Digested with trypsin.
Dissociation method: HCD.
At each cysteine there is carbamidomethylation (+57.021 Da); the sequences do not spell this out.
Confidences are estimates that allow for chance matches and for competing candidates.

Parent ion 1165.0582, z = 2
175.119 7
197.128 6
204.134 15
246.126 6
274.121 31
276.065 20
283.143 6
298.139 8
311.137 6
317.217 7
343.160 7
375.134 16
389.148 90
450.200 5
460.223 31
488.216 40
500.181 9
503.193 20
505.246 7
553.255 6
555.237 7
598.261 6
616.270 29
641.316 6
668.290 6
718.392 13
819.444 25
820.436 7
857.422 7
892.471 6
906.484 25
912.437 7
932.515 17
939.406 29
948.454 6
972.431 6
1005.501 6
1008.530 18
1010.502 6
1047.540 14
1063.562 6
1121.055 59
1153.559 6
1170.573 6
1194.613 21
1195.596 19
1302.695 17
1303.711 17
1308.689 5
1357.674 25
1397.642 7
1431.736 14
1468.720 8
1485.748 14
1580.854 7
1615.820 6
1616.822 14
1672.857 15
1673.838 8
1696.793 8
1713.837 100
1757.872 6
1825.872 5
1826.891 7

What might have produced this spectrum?
LCDVQPMQYFDLTCQLLGK (prob. 99%)

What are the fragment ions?
y14 1713.84
b3 389.15
b4 488.22
a4 460.22
b2 274.12
b5 616.27
y7 819.44
y11 1357.67
y10 1194.61
internal-CDVQ 503.19
internal-CD 276.07
y8 932.52
internal-CDV 375.13
y2 204.13
y9 1047.54
y12 1485.75
y6 718.39
y12-NH3 1468.72
y14-NH3 1696.79
internal-DVQ 343.16
y15-H2O^2 912.44
y14^2 857.42
y3 317.22
a2 246.13
b5-H2O 598.26
internal-YF 311.14
internal-YF-CO 283.14
b8 972.43

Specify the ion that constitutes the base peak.
The ion y14 gives the peak at m/z 1713.837; it corresponds to the last 14 residues (PMQYFDLTCQLLGK), charge 1+.

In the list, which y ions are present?
y2, y3, y6, y7, y8, y9, y10, y11, y12 and y14.

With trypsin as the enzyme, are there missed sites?
It has none.